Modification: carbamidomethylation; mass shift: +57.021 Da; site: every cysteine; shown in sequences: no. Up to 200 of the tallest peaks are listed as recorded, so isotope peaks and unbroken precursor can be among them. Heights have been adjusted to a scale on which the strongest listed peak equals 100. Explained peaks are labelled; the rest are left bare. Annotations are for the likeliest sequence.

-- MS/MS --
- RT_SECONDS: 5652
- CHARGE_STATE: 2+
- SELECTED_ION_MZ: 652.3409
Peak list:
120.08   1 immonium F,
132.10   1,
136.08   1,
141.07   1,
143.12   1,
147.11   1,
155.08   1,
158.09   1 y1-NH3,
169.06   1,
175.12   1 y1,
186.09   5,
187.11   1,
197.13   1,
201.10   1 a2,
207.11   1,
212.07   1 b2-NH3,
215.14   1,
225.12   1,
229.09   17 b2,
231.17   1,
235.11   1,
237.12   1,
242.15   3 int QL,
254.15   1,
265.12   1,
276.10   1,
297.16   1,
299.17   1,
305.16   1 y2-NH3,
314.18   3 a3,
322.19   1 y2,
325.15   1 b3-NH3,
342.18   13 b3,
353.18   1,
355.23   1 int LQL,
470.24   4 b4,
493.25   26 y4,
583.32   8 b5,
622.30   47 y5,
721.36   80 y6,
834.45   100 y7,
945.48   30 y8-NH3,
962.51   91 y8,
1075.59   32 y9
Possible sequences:
1. (carb)-GQLQLVEGNFR (85%)
2. none of these (15%)
Mods: carbamylation on the N-terminus
Molecular formula: C56H90N18O18
Calculated mass: 1302.6680 Da
Matched intensity: 97%
Cleavages seen: 8 of 10
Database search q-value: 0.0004
Protein: Laminin subunit alpha-5 (LAMA5, O15230)
Protein's organism: Homo sapiens
Precursor neutral mass: 1302.667 Da

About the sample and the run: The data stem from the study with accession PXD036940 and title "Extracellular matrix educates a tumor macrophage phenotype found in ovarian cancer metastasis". Sample organism: Homo sapiens. Digestion: trypsin. MS instrument: Q Exactive.